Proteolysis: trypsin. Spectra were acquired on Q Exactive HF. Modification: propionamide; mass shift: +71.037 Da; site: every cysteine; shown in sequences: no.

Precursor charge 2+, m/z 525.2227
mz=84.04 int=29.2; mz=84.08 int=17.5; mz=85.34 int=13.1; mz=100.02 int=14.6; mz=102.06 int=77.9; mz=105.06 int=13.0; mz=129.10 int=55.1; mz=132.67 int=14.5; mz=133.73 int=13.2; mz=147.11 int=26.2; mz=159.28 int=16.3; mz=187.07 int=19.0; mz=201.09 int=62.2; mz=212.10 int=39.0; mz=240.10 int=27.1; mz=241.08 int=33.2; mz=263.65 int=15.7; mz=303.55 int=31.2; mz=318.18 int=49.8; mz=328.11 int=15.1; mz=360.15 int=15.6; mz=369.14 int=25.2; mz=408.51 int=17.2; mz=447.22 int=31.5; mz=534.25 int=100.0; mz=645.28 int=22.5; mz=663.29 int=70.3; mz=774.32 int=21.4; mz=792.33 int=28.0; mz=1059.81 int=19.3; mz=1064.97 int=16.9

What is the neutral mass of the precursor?
1048.431 Da, calculated as (m/z − 1.00728) × 2.

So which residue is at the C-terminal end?
K (lysine).

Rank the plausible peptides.
#1 EGAEESEGNK (prob. 99%)

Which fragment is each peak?
- 84.04: Imm-E-H2O
- 84.08: Imm-K-NH3
- 102.06: a_1
- 129.10: y_1-H2O
- 147.11: y_1
- 187.07: b_2
- 201.09: int. AE
- 240.10: b_3-H2O
- 318.18: y_3
- 369.14: b_4-H2O
- 447.22: y_4
- 534.25: y_5
- 645.28: y_6-H2O
- 663.29: y_6
- 774.32: y_7-H2O
- 792.33: y_7

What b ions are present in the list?
b2.